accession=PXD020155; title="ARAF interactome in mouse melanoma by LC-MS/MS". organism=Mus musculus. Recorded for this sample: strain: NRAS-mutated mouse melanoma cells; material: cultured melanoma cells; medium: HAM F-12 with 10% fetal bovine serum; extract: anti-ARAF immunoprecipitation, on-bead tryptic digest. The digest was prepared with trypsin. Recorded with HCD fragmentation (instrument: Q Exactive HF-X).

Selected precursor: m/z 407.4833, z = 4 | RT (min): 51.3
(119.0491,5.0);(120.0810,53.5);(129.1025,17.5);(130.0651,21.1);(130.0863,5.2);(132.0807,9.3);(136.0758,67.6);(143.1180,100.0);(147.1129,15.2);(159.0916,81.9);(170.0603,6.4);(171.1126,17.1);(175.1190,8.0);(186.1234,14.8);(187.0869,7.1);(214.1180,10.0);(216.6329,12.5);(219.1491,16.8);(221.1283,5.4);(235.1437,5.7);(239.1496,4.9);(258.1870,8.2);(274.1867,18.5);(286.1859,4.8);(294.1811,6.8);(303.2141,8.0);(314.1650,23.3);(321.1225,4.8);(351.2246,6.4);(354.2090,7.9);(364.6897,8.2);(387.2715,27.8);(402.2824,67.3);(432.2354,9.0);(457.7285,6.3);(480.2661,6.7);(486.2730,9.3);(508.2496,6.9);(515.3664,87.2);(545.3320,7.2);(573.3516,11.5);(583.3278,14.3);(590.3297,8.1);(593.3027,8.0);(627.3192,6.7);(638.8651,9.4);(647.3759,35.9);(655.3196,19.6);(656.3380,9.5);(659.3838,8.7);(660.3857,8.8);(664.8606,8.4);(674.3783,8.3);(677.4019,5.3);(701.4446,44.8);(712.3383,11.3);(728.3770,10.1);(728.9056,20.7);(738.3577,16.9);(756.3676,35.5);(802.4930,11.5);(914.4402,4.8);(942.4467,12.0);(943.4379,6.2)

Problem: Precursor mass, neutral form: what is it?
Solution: Evaluating 4 × (m/z − 1.00728) gives 1625.904 Da.

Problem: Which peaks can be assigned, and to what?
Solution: 147.1129 y1 +K | 303.2141 y2 +R | 402.2824 y3 +V | 515.3664 y4 +L | 258.1870 y4^2+ | 701.4446 y5 +W | 351.2246 y5^2+ | 802.4930 y6 +T | 647.3759 y10^2+ | 728.9056 y11^2+ +Y | 486.2730 y11^3+ | 171.1126 b2 +AV | 129.1025 y1-18 | 130.0863 y1-17 | 286.1859 y2-17 | 638.8651 y10-17^2+ | 143.1180 a2 | 508.2496 int(YSRT) | 120.0810 immonium F | 136.0758 immonium Y | 159.0916 immonium W

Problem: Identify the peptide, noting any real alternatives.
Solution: AVYSRTFTWLVRK
Probability correct: 99%
Other possibilities: nothing close